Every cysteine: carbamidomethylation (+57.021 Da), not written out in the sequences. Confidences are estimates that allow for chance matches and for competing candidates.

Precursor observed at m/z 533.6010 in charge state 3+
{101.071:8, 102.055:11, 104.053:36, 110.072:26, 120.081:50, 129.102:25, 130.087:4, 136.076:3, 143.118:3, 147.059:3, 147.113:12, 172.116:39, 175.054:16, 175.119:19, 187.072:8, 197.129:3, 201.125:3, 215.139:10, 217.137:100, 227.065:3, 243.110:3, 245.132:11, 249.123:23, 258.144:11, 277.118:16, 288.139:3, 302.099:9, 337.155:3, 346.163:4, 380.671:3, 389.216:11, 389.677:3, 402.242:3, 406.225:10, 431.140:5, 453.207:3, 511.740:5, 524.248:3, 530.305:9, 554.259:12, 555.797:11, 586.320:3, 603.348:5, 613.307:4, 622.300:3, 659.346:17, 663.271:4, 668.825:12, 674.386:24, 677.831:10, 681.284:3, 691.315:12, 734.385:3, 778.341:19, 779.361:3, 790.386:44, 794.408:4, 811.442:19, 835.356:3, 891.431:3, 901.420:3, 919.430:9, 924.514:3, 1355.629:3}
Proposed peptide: MIEDGEIHATINQK
Reliability: almost certain, 99%
Mods: none
Monoisotopic mass: 1597.7770 Da
Precursor mass error: +2.6 ppm
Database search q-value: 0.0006
Precursor neutral mass: 1597.781 Da
Order not fixed by the main ion series: G5-E6, T10-I11, N12-Q13
Assignments:
immonium Q	101.071
immonium E	102.055
immonium M	104.053
immonium H	110.072
y1-H2O	129.102
y1-NH3	130.087
y1	147.113
int(GE)	187.072
int(TI-H2O)	197.129
int(TI)	215.139
a2	217.137
int(NQ)	243.110
b2	245.132
y2-NH3	258.144
int(EDG)	302.099
y3	389.216
y7(2+)	406.225
int(EDGE)	431.140
y10(2+)	555.797
y5-NH3	586.320
y5	603.348
y11(2+)	613.307
y12-H2O(2+)	668.825
y6	674.386
y12(2+)	677.831
y13(2+)	734.385
y7-NH3	794.408
y7	811.442
y8	924.514

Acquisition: Digestion enzyme: trypsin. The spectra were recorded on Q Exactive.